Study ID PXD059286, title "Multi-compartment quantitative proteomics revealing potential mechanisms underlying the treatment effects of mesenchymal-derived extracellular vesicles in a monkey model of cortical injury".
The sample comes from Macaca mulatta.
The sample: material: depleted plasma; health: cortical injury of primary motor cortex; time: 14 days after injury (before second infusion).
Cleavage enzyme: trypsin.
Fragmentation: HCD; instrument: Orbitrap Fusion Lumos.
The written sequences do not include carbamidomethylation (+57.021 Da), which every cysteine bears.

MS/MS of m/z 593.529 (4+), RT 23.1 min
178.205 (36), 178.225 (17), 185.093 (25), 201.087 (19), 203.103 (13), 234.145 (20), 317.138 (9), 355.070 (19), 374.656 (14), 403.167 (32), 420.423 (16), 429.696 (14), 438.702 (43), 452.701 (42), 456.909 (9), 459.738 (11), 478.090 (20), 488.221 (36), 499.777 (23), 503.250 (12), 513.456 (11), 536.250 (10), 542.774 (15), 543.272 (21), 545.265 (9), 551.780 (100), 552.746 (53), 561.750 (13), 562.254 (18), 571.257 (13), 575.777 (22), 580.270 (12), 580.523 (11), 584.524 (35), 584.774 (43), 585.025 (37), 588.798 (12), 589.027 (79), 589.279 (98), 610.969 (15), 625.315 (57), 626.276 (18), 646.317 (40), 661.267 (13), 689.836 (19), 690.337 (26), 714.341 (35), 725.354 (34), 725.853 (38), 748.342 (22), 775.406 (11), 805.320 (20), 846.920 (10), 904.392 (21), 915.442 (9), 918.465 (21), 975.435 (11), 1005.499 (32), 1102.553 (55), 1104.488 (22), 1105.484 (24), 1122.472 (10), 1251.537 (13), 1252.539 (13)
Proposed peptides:
1. ETSSHHSGVAEFPSSGKTSSHSK (prob. 99%)
Modified residues: none; Elemental formula: C98H151N31O38; Neutral mass: 2370.087 Da
Interpreted peaks: 185.09 = int PS; 201.09 = int AE; 203.10 = a2; 234.15 = y2; 374.66 = b7-H2O++; 403.17 = b8-H2O++; 452.70 = b9-H2O++; 459.74 = y9++; 488.22 = b10-H2O++; 503.25 = y10++; 542.77 = y11-H2O++; 543.27 = y11-NH3++; 545.27 = y5; 551.78 = y11++; 552.75 = b11-H2O++; 561.75 = b11++; 562.25 = b11++ M+1; 589.03 = prec-H2O++++; 589.28 = prec-NH3++++; 625.32 = y12++; 626.28 = b12-H2O++; 646.32 = y6; 661.27 = b6-H2O; 689.84 = y13++; 690.34 = y13++ M+1; 714.34 = y21+++; 725.35 = y14++; 725.85 = y14++ M+1; 805.32 = b8-H2O; 846.92 = y17++; 904.39 = b9-H2O; 915.44 = y18++; 918.47 = y9; 975.44 = b10-H2O; 1005.50 = y10; 1102.55 = y11; 1251.54 = b12-H2O; 1252.54 = b12-H2O M+1